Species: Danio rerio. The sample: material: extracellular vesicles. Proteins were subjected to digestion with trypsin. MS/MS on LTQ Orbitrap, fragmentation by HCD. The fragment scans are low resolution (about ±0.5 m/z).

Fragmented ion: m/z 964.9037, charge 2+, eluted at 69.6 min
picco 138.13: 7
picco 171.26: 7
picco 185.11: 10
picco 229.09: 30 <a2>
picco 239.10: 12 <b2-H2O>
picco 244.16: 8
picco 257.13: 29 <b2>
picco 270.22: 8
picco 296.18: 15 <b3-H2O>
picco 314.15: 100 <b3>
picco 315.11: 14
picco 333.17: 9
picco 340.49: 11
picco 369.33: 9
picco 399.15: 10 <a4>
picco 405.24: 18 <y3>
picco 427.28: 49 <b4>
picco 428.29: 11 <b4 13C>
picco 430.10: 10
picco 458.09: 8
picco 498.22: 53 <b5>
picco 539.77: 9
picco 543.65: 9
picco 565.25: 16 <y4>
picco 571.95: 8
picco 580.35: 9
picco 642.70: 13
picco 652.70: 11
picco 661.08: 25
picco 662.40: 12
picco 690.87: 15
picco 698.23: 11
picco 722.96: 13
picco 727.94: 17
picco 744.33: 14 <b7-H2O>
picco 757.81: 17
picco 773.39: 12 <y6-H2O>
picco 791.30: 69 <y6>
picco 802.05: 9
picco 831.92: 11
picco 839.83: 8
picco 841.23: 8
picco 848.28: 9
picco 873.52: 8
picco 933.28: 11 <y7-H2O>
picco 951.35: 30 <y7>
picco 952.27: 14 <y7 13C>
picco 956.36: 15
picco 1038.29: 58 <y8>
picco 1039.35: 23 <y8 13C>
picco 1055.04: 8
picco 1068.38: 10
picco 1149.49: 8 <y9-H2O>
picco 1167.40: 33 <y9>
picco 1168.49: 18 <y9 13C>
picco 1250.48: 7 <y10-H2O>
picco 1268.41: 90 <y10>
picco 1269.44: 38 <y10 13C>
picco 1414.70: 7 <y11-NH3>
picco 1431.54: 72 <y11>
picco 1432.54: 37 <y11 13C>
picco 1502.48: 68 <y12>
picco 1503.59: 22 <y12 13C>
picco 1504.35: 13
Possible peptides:
1) [Acetyl]-DVGLAYTESC[Carbamidomethyl]PEC[Carbamidomethyl]TER [85%]
Elemental formula: C78H121N21O32S2
Bonds covered: 11 of 15
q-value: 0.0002
Organism: Danio rerio
Measured neutral mass: 1927.793 Da